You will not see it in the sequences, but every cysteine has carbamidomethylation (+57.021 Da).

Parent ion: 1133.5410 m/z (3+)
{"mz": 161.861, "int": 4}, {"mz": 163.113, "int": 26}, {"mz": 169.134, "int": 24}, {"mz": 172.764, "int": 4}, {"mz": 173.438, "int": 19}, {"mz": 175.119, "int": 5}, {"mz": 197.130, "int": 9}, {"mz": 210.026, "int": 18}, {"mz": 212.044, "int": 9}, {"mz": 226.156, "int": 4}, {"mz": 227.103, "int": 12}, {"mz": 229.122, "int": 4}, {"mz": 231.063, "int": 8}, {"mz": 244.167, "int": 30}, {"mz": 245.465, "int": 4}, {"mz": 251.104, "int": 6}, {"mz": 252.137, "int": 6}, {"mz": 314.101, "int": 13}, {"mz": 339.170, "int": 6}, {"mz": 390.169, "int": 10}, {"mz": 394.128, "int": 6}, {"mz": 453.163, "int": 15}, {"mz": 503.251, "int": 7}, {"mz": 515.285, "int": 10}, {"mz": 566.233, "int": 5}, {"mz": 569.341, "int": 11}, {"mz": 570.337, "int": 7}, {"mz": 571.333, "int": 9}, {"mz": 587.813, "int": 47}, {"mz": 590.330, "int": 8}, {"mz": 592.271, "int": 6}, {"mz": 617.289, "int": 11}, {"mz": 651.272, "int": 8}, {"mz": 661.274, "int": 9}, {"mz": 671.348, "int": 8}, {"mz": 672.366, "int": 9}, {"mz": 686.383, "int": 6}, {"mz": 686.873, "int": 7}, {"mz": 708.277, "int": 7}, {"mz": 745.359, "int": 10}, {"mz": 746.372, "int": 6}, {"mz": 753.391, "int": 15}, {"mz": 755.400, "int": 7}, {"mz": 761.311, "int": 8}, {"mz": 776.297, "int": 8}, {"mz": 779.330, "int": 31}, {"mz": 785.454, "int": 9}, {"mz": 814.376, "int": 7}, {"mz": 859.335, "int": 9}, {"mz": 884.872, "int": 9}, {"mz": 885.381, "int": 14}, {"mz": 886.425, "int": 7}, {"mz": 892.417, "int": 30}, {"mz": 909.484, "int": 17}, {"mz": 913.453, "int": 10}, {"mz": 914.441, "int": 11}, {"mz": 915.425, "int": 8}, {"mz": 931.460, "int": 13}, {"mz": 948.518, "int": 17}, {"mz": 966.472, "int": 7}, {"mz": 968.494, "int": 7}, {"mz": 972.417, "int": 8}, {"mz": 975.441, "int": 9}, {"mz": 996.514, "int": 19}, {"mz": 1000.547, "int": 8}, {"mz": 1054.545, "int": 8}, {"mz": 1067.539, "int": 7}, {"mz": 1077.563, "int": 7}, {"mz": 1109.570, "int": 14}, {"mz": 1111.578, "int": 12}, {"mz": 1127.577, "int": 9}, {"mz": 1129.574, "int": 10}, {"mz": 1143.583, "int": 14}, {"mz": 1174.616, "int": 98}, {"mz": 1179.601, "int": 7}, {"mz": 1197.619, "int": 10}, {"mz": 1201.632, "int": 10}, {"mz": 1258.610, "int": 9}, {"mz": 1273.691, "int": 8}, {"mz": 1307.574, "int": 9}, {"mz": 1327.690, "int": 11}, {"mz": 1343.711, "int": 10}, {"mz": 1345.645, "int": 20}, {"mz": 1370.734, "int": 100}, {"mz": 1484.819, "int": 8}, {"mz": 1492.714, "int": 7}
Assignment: YSSDPTGALTEDSIDDTFLPVPEYINQSVPK - 0.90
Theoretical neutral mass: 3397.6089 Da
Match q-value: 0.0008
From protein: Epidermal growth factor receptor (EGFR, P00533)
Protein positions: 1069-1099
Organism: Homo sapiens
Order taken from the database: Y1-S2, S3-D4, P5-T6, T10-L19, N26-V29, P30-K31
Fragment ions: 226.156 = y2-H2O, 244.167 = y2, 251.104 = b2, 390.169 = int PEY, 453.163 = b4, 503.251 = int PEYI, 587.813 = y10++, 651.272 = b6, 672.366 = y6, 708.277 = b7, 745.359 = int PEYINQ, 761.311 = b8-H2O, 779.330 = b8, 785.454 = y7, 892.417 = b9, 948.518 = y8, 975.441 = b10-H2O, 1077.563 = y9, 1174.616 = y10, 1273.691 = y11, 1370.734 = y12

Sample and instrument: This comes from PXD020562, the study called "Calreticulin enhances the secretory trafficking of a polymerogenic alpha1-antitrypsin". Species sampled: Homo sapiens. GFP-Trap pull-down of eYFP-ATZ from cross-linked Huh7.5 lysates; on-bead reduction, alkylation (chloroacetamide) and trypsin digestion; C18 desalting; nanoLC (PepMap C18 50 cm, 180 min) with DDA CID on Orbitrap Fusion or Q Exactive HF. The protease used was trypsin. The peptide ions were fragmented by HCD.